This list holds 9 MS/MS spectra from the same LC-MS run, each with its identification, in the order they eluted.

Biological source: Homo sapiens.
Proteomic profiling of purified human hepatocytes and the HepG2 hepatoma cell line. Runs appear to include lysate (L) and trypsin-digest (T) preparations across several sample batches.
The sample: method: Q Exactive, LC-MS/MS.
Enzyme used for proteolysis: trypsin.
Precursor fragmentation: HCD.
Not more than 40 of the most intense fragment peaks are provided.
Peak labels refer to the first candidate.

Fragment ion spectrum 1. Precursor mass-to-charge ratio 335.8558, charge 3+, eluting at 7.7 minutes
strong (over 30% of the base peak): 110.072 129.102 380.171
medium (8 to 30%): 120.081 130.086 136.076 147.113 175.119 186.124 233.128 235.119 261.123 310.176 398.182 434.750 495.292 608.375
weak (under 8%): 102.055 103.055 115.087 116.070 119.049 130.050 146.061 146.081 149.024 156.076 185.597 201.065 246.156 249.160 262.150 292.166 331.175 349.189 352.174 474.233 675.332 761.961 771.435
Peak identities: 147.113 = y1 +K, 310.176 = y2 +Y, 495.292 = y4 +GK, 608.375 = y5 +L, 771.435 = y6 +Y, 434.750 = y7^2 +P, 235.119 = b2 +HP, 398.182 = b3 +Y, 129.102 = y1-H2O, 130.086 = y1-NH3, 292.166 = y2-H2O, 380.171 = b3-H2O, 186.124 = internal GK, 233.128 = internal PY-CO, 261.123 = internal PY, 349.189 = internal GKY, 110.072 = H immonium, 136.076 = Y immonium
Putative peptide: HPYLGKYK
Certainty: very high
PTMs: none | Bonds covered: 6 of 7 | From protein: Aldehyde oxidase (AOX1, Q06278) | Protein positions: 849-856 | Residues the ladder does not order: G5-K6

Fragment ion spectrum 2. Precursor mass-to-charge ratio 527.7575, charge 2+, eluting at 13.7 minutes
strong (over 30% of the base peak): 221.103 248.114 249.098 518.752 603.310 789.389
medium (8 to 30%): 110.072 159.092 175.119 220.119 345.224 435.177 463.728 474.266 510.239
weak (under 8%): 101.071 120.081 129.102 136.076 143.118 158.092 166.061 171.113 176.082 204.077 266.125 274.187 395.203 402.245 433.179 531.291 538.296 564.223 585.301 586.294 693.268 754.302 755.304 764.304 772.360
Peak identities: 175.119 = y1 +R, 274.187 = y2 +V, 345.224 = y3 +A, 474.266 = y4 +E, 603.310 = y5 +E, 789.389 = y6 +W, 395.203 = y6^2, 463.728 = y7^2 +H, 266.125 = b2 +QH, 158.092 = y1-NH3, 585.301 = y5-H2O, 772.360 = y6-NH3, 248.114 = b2-H2O, 249.098 = b2-NH3, 435.177 = b3-NH3, 564.223 = b4-NH3, 693.268 = b5-NH3, 764.304 = b6-NH3, 101.071 = a1, 518.752 = precursor-H2O^2, 143.118 = internal AV-CO, 171.113 = internal AV, 110.072 = H immonium, 159.092 = W immonium
Putative peptide: QHWEEAVR
Certainty: very high
PTMs: none | Bonds covered: 7 of 7 | From protein: Exocyst complex component 3-like protein 4 (EXOC3L4, Q17RC7) | Protein positions: 243-250 | Residues the ladder does not order: none

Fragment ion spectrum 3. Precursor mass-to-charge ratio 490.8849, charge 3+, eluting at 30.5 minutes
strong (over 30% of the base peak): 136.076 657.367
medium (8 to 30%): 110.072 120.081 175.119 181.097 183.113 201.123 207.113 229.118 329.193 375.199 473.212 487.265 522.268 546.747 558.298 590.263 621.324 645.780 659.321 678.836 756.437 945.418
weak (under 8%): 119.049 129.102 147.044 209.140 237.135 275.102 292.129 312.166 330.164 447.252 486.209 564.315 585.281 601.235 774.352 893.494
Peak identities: 175.119 = y1 +R, 375.199 = y3 +AE, 522.268 = y4 +F, 659.321 = y5 +H, 330.164 = y5^2, 774.352 = y6 +N(deam), 945.418 = y8 +GN, 473.212 = y8^2, 546.747 = y9^2 +F, 590.263 = y10^2 +S, 292.129 = b2 +YQ, 645.780 = y11-NH3^2, 275.102 = b2-NH3, 110.072 = H immonium, 120.081 = F immonium, 136.076 = Y immonium
Putative peptide: YQSFGNN(deam)HFAER
Certainty: high
Other possibilities: YQSFGN(deam)NHFAER [very low]
The site of the modification is ambiguous.
PTMs: deamidation on N7 | Bonds covered: 8 of 11 | From protein: UDP-glucuronosyltransferase 1A6 (UGT1A6, P19224) | Protein positions: 91-102 | Residues the ladder does not order: Y1-Q2, G5-N6, A10-E11

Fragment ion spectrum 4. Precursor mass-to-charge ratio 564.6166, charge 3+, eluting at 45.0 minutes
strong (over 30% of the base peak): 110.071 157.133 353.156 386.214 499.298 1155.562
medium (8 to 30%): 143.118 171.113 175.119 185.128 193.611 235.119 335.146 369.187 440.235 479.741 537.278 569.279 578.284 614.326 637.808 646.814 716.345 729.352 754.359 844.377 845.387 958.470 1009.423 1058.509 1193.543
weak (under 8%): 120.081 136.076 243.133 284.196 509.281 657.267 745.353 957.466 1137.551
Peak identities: 175.119 = y1 +R, 386.214 = y3 +PN, 193.611 = y3^2, 499.298 = y4 +L, 614.326 = y5 +D, 729.352 = y6 +D, 844.377 = y7 +N(deam), 957.466 = y8 +L, 1058.509 = y9 +T, 1155.562 = y10 +P, 578.284 = y10^2, 646.814 = y11^2 +H, 754.359 = y13^2 +SQ, 185.128 = b2 +AL, 537.278 = b5 +SQH, 1193.543 = b11, 369.187 = y3-NH3, 1137.551 = y10-H2O, 569.279 = y10-H2O^2, 637.808 = y11-H2O^2, 745.353 = y13-H2O^2, 157.133 = a2, 509.281 = a5, 235.119 = internal HP, 335.146 = internal SQH-H2O, 353.156 = internal SQH, 657.267 = internal PTLN(deam)DD, 110.071 = H immonium
Putative peptide: ALSQHPTLN(deam)DDLPNR
Certainty: very high
PTMs: deamidation on N9 | Bonds covered: 11 of 14 | From protein: Flavin-containing monooxygenase 5 (FMO5, P49326) | Protein positions: 278-292 | Residues the ladder does not order: A1-L2, S3-Q4, P13-N14

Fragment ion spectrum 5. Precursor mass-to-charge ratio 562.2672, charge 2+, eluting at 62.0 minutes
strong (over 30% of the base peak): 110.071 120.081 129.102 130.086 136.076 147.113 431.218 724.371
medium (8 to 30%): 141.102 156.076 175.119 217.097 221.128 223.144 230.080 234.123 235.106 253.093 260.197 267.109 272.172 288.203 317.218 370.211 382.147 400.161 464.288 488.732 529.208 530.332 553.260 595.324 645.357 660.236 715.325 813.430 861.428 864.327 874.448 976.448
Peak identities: 147.113 = y1 +K, 260.197 = y2 +L, 317.218 = y3 +G, 464.288 = y4 +F, 595.324 = y5 +M, 724.371 = y6 +E, 861.428 = y7 +H, 431.218 = y7^2, 976.448 = y8 +D, 488.732 = y8^2, 400.161 = b3 +FDH, 529.208 = b4 +E, 660.236 = b5 +M, 864.327 = b7 +FG, 129.102 = y1-H2O, 130.086 = y1-NH3, 382.147 = b3-H2O, 235.106 = a2, 553.260 = precursor-H2O^2, 253.093 = internal DH, 267.109 = internal HE, 110.071 = H immonium, 120.081 = F immonium
Putative peptide: FDHEMFGLK
Certainty: very high
PTMs: none | Bonds covered: 8 of 8 | From protein: Flavin-containing monooxygenase 5 (FMO5, P49326) | Protein positions: 265-273 | Residues the ladder does not order: none

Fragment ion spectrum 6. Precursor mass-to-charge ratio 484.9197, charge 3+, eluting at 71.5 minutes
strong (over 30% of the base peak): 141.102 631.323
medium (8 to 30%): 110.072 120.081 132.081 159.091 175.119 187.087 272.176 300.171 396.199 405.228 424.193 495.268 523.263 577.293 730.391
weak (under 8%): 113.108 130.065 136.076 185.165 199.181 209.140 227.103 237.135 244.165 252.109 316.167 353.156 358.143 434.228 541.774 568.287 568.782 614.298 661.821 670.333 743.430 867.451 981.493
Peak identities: 175.119 = y1 +R, 405.228 = y3 +MV, 631.323 = y5 +PE, 316.167 = y5^2, 730.391 = y6 +V, 867.451 = y7 +H, 434.228 = y7^2, 981.493 = y8 +N, 541.774 = y9^2 +T, 577.293 = y10^2 +A, 670.333 = y11^2 +W, 300.171 = b2 +LW, 614.298 = y5-NH3, 568.782 = y10-NH3^2, 661.821 = y11-NH3^2, 568.287 = b5-H2O, 272.176 = a2, 209.140 = internal HV-CO, 227.103 = internal PE, 237.135 = internal HV, 252.109 = internal NH, 353.156 = internal TNH, 358.143 = internal PEM, 424.193 = internal ATNH, 110.072 = H immonium, 159.091 = W immonium
Putative peptide: LWATNHVPEMVR
Certainty: very high
PTMs: none | Bonds covered: 9 of 11 | From protein: Aldo-keto reductase family 1 member D1 (AKR1D1, P51857) | Protein positions: 88-99 | Residues the ladder does not order: P8-E9, M10-V11

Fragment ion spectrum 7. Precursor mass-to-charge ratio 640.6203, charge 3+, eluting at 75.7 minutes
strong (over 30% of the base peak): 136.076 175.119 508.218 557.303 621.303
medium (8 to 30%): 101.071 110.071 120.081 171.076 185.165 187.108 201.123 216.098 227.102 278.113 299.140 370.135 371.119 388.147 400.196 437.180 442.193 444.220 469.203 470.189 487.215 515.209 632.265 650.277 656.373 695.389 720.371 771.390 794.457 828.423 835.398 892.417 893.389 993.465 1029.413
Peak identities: 175.119 = y1 +R, 437.180 = y3 +M(ox)D, 508.218 = y4 +A, 621.303 = y5 +L, 720.371 = y6 +V, 835.398 = y7 +D, 892.417 = y8 +G, 993.465 = y9 +T, 216.098 = b2 +QS, 388.147 = b4 +GD, 487.215 = b5 +V, 650.277 = b6 +Y, 444.220 = y4-CH4SO, 557.303 = y5-CH4SO, 656.373 = y6-CH4SO, 828.423 = y8-CH4SO, 370.135 = b4-H2O, 371.119 = b4-NH3, 469.203 = b5-H2O, 470.189 = b5-NH3, 632.265 = b6-H2O, 101.071 = a1, 278.113 = internal YN, 136.076 = Y immonium
Putative peptide: QSGDVYYNTGDVLAM(ox)DR
Certainty: very high
PTMs: oxidation on M15 | Bonds covered: 12 of 16 | From protein: Long-chain fatty acid transport protein 5 (SLC27A5, Q9Y2P5) | Protein positions: 525-541 | Residues the ladder does not order: Q1-S2, G3-D4, Y7-N8, M15-D16
Likely co-fragmented peptide: YHVPVVVVPEGSASDTHE, charge 3, m/z 641.31; its peaks: 400.196 = b3, 695.389 = b6, 794.457 = b7, 1029.413 = y10

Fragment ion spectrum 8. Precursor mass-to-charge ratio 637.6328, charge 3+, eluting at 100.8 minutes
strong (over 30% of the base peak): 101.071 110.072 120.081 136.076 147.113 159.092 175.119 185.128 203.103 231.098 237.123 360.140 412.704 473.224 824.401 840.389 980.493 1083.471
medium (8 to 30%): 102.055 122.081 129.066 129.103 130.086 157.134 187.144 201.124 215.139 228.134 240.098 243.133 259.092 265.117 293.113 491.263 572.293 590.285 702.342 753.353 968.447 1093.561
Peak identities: 147.113 = y1 +K, 491.263 = y4 +SWA, 753.353 = y6 +DF, 840.389 = y7 +S, 968.447 = y9 +GA, 1083.471 = y10 +N(deam), 231.098 = b2 +TE, 360.140 = b3 +E, 473.224 = b4 +I, 572.293 = b5 +V, 129.103 = y1-H2O, 130.086 = y1-NH3, 201.124 = y2-NH3, 203.103 = a2, 129.066 = internal GA, 215.139 = internal EI-CO, 228.134 = internal VQ, 243.133 = internal EI, 259.092 = internal EE, 101.071 = Q immonium, 102.055 = E immonium, 120.081 = F immonium, 159.092 = W immonium
Putative peptide: TEEIVQQN(deam)GASDFSWAK
Certainty: very high
PTMs: deamidation on N8 | Bonds covered: 10 of 16 | From protein: Probable D-lactate dehydrogenase, mitochondrial (LDHD, Q86WU2) | Protein positions: 342-358 | Residues the ladder does not order: T1-E2, G9-A10, D12-F13, S14-A16

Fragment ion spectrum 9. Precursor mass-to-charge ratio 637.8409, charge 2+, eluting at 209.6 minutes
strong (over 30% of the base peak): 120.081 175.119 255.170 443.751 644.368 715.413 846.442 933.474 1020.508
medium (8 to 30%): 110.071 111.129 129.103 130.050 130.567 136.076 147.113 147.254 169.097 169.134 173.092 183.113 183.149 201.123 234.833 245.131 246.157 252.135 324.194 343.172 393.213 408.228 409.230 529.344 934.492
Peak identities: 175.119 = y1 +R, 246.157 = y2 +A, 529.344 = y5 +AVL, 644.368 = y6 +D, 715.413 = y7 +A, 846.442 = y8 +M, 933.474 = y9 +S, 1020.508 = y10 +S, 255.170 = b2 +(ac)-VL, 324.194 = b3-H2O, 183.113 = internal LS-H2O, 201.123 = internal LS
Putative peptide: (ac)-VLSSMADAVLAR
Certainty: very high
PTMs: acetylation on the N-terminus | Bonds covered: 8 of 11 | From protein: Ornithine transcarbamylase, mitochondrial (OTC, P00480) | Protein positions: 130-141 | Residues the ladder does not order: V1-L2, A8-L10